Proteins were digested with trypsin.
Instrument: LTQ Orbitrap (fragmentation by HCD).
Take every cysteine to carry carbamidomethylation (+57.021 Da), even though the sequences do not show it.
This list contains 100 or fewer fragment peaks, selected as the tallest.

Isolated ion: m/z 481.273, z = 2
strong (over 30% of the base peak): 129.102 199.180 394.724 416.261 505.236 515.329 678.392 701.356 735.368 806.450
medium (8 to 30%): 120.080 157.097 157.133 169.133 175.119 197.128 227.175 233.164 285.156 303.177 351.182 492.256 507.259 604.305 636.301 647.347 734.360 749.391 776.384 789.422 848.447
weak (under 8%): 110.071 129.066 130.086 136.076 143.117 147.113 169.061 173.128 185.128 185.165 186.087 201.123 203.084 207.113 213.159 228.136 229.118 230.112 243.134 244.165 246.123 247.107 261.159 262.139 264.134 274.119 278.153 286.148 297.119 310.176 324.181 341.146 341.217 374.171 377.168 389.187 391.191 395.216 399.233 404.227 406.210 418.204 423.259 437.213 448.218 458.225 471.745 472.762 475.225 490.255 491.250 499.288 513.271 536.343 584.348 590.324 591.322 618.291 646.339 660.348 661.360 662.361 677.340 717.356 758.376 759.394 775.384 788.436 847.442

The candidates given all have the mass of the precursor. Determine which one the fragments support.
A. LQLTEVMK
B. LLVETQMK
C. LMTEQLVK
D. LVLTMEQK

Chosen: B (LLVETQMK). Matched b and y ion counts: 3 for A, 8 for B, 4 for C and 5 for D.

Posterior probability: 0.99
Peak assignments: 147.113 y1 | 278.153 y2 | 406.210 y3 | 507.259 y4 | 636.301 y5 | 735.368 y6 | 848.447 y7 | 227.175 b2 | 129.102 y1-H2O | 130.086 y1-NH3 | 389.187 y3-NH3 | 618.291 y5-H2O | 717.356 y6-H2O | 199.180 a2 | 472.762 parent-NH3 2+ | 458.225 int. VETQ